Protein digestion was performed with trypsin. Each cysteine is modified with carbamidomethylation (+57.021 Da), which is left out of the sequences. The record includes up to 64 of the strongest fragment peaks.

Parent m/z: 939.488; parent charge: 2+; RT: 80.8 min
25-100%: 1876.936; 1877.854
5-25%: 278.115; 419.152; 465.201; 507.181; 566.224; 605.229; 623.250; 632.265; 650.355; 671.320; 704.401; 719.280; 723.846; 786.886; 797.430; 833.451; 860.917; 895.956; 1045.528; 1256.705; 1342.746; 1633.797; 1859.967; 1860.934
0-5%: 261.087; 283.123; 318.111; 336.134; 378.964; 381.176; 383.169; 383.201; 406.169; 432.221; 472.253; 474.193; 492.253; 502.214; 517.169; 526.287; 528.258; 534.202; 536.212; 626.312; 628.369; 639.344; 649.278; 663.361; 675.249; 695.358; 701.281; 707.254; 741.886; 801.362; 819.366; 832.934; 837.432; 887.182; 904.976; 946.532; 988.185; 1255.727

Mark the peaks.
381.176 [y3+ +SM(+15.99)K], 704.401 [y6+ +PII], 833.451 [y7+ +E], 946.532 [y8+ +L], 1255.727 [y11+ +PVL], 628.369 [y11++], 1342.746 [y12+ +S], 837.432 [y15++ +MEA], 336.134 [b3+ +GFM], 536.212 [b5+ +EA], 623.250 [b6+ +S], 819.366 [b8+ +PV], 1045.528 [b10+ +LL], 663.361 [y12-NH3++], 605.229 [b6-H2O+], 801.362 [b8-H2O+]

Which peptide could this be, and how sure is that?
GFMEASPVLLEPIISM(+15.99)K
Conf.: 99%

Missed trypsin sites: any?
Zero missed sites.

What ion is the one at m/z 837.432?
What appears at m/z 837.432 is y15++, namely the last 15 residues (MEASPVLLEPIISMK), charge 2+.

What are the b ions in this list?
b3, b5, b6, b8 and b10.